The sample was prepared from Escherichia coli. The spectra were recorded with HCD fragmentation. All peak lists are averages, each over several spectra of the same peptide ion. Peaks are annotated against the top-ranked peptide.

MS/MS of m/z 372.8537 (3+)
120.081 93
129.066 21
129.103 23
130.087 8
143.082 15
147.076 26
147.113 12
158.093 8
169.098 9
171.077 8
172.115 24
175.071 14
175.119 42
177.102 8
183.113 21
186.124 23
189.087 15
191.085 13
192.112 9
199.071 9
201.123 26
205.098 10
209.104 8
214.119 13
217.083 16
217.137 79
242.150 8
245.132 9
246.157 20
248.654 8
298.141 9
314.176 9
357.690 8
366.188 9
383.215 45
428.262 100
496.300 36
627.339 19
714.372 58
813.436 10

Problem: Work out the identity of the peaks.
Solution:
ion	m/z
y1 +R	175.119
y2 +A	246.157
y3 +H	383.215
y3++	192.112
y4 +I	496.300
y4++	248.654
y5 +M	627.339
y5++	314.176
y6 +S	714.372
y6++	357.690
y7 +V	813.436
b2 +SS	175.071
y1-NH3	158.093
y3-NH3	366.188
a2	147.076

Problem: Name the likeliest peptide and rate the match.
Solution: SSEVSMIHAR [0.99]

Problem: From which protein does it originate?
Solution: Osmotically-inducible putative lipoprotein OsmE (osmE, P0ADB1), residues 56 to 65.